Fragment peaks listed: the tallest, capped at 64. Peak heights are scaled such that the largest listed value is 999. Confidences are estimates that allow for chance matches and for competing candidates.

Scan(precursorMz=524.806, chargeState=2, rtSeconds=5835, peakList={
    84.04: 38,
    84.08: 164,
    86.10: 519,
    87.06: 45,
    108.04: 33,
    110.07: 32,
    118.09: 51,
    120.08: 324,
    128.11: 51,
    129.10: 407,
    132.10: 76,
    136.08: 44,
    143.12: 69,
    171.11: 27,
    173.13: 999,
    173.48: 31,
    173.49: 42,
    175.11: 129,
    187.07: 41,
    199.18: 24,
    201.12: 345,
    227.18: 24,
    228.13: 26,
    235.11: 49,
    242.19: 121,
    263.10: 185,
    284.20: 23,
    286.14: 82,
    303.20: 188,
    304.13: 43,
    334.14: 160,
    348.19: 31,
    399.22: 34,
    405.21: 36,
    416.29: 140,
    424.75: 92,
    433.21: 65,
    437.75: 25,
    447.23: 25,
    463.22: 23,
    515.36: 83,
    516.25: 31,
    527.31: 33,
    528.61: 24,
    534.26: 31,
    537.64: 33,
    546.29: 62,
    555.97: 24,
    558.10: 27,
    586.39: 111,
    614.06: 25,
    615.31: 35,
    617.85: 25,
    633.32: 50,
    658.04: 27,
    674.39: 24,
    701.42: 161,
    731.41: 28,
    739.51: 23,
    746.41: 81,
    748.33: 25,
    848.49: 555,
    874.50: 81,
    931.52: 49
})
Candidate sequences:
1. SIFDAVLKGV - 99%
Mods: none
Elemental formula: C49H81N11O14
Backbone bonds with an ion: 8 of 9
Protein: Intermembrane lipid transfer protein VPS13B (VPS13B, Q7Z7G8)
Neutral mass: 1047.597 Da
Annotation:
84.08,immonium K-NH3
86.10,immonium L/I
118.09,y1
120.08,immonium F
143.12,int(AV-CO)
171.11,int(AV)
173.13,a2
175.11,y2
187.07,int(DA)
201.12,b2
235.11,int(FD-CO)
242.19,int(LK)
263.10,int(FD)
284.20,int(AVL)
286.14,int(DAV)
303.20,y3
334.14,int(FDA)
348.19,b3
399.22,int(DAVL)
416.29,y4
424.75,y8^2
433.21,int(FDAV)
437.75,b8^2
447.23,int(IFDA)
463.22,b4
515.36,y5
516.25,b5-H2O
534.26,b5
586.39,y6
615.31,b6-H2O
633.32,b6
701.42,y7
746.41,b7
848.49,y8
874.50,b8
931.52,b9

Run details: Taxon: Homo sapiens. The sample: run type: fraction series; strain: SK-N-MC expressing HLA-A*02:01; material: cells; health: Ewing sarcoma; treatment: interferon gamma; dose: 100 IU/mL; time: 24 h; extract: HLA class I peptides (bb7.2 immunoprecipitation); fraction: 7. Note that the peptides were measured with no protease digestion. Instrument and fragmentation method: Orbitrap Fusion, HCD.